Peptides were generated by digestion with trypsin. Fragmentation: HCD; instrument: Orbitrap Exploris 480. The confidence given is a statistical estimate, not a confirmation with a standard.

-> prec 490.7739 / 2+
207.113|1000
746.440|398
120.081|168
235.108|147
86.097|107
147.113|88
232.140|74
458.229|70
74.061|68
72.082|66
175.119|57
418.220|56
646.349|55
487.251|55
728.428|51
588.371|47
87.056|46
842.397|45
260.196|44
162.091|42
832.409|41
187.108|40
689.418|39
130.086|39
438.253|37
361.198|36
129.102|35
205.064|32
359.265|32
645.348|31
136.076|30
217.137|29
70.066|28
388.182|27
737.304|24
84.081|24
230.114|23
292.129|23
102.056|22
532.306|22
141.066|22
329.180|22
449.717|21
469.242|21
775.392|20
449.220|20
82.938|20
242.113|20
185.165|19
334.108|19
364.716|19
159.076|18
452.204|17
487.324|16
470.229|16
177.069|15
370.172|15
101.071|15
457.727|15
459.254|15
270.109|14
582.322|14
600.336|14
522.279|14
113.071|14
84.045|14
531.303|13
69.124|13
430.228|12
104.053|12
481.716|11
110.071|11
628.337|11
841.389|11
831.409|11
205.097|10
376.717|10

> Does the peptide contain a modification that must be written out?
No, nothing to report.

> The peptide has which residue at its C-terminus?
Lysine, symbol K.

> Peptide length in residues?
Residue count: 9.

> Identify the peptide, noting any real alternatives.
{"SFGTTQVIK": "99%"}

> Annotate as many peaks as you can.
207.113 a2, 746.440 y7, 120.081 imm. F, 235.108 b2, 86.097 imm. L/I, 147.113 y1, 74.061 imm. T, 72.082 imm. V, 728.428 y7-H2O, 588.371 y5, 260.196 y2, 689.418 y6, 130.086 y1-NH3, 438.253 y8-H2O^2+, 129.102 y1-H2O, 359.265 y3, 388.182 int(GTTQ), 84.081 imm. K-NH3, 230.114 int(TQ), 292.129 b3, 141.066 int(GT-H2O), 329.180 int(TQV), 364.716 y7-H2O^2+, 159.076 int(GT), 487.324 y4, 101.071 imm. Q, 84.045 imm. Q-NH3, 430.228 int(TTQV), 205.097 int(FG)
Another precursor seems to contribute: M[Oxidation]GENIWGR, 2+, precursor 489.73. Ions: 175.119 y1, 205.064 b2, 232.140 y2, 334.108 b3, 418.220 y3, 531.303 y4, 645.348 y5, 831.409 y7